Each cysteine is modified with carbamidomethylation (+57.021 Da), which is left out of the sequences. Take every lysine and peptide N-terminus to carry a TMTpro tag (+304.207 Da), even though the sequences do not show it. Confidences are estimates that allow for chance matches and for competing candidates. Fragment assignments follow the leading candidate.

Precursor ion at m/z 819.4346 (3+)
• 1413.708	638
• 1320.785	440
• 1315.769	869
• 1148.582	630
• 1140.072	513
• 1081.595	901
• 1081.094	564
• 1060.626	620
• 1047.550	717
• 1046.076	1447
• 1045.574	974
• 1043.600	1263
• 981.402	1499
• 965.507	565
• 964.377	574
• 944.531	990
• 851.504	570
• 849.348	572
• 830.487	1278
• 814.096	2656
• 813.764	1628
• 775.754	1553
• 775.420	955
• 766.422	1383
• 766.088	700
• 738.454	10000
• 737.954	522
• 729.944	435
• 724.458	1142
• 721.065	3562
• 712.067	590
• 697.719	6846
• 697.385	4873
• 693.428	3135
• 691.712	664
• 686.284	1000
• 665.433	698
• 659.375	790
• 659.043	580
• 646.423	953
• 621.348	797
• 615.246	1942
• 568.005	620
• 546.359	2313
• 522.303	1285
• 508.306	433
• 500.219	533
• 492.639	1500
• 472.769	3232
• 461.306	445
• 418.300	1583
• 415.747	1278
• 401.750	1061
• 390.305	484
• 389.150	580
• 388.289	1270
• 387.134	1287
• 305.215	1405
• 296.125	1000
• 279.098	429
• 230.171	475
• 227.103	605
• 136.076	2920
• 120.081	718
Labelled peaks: y2 +YN (296.125) | y8 (981.402) | y9 +K (1413.708) | b1 +L (418.300) | b2 +Q (546.359) | b3 +F (693.428) | b4 +H (830.487) | b4++ (415.747) | b5 +N (944.531) | b5++ (472.769) | b6 +V (1043.600) | b6++ (522.303) | b7++ +K (738.454) | b9++ +PE (851.504) | b12++ +CLD (1045.574) | b13++ +A (1081.094) | y2-NH3 (279.098) | y8-NH3 (964.377) | b7-NH3++ (729.944) | a1 (390.305) | a3 (665.433) | precursor-NH3+++ (813.764) | int PE (227.103) | int PEC (387.134) | int CLD (389.150) | int PECL (500.219) | int PECLD (615.246) | int NVK (646.423) | int PECLDA (686.284) | F immonium (120.081) | Y immonium (136.076) | whole tag (305.215) | precursor-NH3+++ isotope (814.096) | b12++ isotope (1046.076) | b13++ isotope (1081.595)
Peptide call: LQFHNVKPECLDAYN
Match probability: 0.75
Next best: IQFHNVKPECLDAYN 0.25

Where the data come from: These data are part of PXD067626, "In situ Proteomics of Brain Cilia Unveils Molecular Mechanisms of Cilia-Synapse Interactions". The sample analysed here came from Mus musculus. Recorded for this sample: extract: streptavidin-enriched biotinylated proteins; fraction: fraction 7. Digest: trypsin. For these spectra the fragmentation method was HCD.